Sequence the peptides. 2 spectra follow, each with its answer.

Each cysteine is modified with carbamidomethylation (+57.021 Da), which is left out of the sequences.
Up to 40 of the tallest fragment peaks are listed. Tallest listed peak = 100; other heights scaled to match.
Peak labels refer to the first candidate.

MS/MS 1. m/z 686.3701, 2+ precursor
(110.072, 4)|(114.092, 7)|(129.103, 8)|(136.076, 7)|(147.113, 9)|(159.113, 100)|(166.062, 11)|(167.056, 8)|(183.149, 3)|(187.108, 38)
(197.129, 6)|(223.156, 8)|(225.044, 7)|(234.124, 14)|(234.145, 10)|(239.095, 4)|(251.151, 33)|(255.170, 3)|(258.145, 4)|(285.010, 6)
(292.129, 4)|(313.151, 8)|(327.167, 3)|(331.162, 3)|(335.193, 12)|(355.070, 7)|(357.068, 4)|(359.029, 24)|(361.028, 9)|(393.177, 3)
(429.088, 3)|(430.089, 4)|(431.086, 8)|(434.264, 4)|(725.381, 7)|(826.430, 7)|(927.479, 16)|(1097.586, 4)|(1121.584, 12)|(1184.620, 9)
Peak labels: 147.113 -> y1+, 234.145 -> y2+, 335.193 -> y3+, 434.264 -> y4+, 725.381 -> y6+, 826.430 -> y7+, 927.479 -> y8+, 1097.586 -> y10+, 1184.620 -> y11+, 187.108 -> b2+, 331.162 -> b4+, 129.103 -> y1-H2O+, 313.151 -> b4-H2O+, 159.113 -> a2+, 258.145 -> SGL internal, 292.129 -> YQ internal, 393.177 -> TYQ internal, 136.076 -> immonium Y
Top candidate: SVSGLTTYQVTSK at M+1 99%
Formula: C59H99N15O22; Calculated monoisotopic mass: 1369.7089 Da; Bonds covered: 10 of 12

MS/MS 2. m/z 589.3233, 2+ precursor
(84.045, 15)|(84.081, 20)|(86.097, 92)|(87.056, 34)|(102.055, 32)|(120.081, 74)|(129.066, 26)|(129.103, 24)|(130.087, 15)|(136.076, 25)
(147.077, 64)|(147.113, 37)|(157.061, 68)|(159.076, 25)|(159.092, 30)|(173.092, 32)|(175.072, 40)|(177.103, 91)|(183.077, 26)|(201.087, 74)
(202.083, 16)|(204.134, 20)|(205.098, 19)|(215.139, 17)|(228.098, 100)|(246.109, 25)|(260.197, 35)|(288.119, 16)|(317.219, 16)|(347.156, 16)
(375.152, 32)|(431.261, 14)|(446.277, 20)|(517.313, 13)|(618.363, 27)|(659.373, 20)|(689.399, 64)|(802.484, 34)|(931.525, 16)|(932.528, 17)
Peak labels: 147.113 -> y1+, 260.197 -> y2+, 446.277 -> y3+, 517.313 -> y4+, 618.363 -> y5+, 689.399 -> y6+, 802.484 -> y7+, 931.525 -> y8+, 175.072 -> b2+, 246.109 -> b3+, 375.152 -> b4+, 129.103 -> y1-H2O+, 130.087 -> y1-NH3+, 157.061 -> b2-H2O+, 228.098 -> b3-H2O+, 147.077 -> a2+, 347.156 -> a4+, 159.076 -> SA internal, 173.092 -> AT internal, 183.077 -> AE-H2O internal, 201.087 -> AE internal, 288.119 -> SAE internal, 84.045 -> immonium E-H2O, 84.081 -> immonium K-NH3, 86.097 -> immonium L/I, 102.055 -> immonium E, 159.092 -> immonium W, 932.528 -> y8+ M+1
Top candidate: SSAEIATAWLK at M+1 99%
Formula: C53H85N13O17; Calculated monoisotopic mass: 1175.6186 Da; Bonds covered: 9 of 10

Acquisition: Digestion was done with trypsin. Instrument: Q Exactive (fragmentation by HCD).